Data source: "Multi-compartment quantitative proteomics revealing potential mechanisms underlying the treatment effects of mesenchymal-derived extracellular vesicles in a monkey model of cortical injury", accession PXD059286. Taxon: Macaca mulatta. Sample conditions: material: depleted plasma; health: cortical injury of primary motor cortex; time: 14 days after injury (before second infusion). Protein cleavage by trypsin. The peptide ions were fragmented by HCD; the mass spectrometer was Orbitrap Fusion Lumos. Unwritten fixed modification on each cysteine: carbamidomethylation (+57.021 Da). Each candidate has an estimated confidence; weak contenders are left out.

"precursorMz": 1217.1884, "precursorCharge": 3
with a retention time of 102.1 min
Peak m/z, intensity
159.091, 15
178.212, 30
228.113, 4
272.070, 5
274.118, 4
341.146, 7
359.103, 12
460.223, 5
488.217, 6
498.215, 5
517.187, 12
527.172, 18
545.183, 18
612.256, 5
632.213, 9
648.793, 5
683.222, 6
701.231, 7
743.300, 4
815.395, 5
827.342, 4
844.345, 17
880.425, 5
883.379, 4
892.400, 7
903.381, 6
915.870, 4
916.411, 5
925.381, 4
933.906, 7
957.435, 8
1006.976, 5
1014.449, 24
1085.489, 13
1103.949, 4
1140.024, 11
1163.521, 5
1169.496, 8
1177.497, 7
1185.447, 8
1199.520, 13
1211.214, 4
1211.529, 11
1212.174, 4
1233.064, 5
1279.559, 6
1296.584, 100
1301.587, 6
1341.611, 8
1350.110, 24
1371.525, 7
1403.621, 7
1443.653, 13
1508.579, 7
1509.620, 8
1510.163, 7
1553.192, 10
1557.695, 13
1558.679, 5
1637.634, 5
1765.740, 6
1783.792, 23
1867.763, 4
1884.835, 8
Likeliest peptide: CQ[Ammonia-loss]SWSSMTPHWHEKTPENFPNAGLTMNYCR
Confidence: fair, 75%
Peaks accounted for: 159.09 (imm. W), 272.07 (b2), 274.12 (int(SW)), 341.15 (int(PEN)), 359.10 (b3), 460.22 (int(LTMN)), 488.22 (int(PENF)), 498.22 (y3), 517.19 (a4), 527.17 (b4-H2O), 545.18 (b4), 612.26 (y4), 632.21 (b5), 648.79 (y11++), 701.23 (b6-H2O), 743.30 (y5), 815.40 (int(PHWHEK)), 844.35 (y6), 883.38 (b14++), 892.40 (y15++), 925.38 (b15-NH3++), 957.44 (y7), 1006.98 (y17++), 1014.45 (y8), 1085.49 (y9), 1103.95 (b18++), 1140.02 (y19++), 1177.50 (b19++), 1185.45 (b10), 1199.52 (y10), 1211.53 (parent-NH3+++), 1233.06 (y20++), 1279.56 (y11-NH3), 1296.58 (y11), 1301.59 (y21++), 1341.61 (y22-NH3++), 1350.11 (y22++), 1371.53 (b11), 1403.62 (b24++), 1443.65 (y12), 1508.58 (b12), 1553.19 (y26++), 1557.70 (y13), 1637.63 (b13), 1765.74 (b14), 1783.79 (y15), 1884.84 (y16)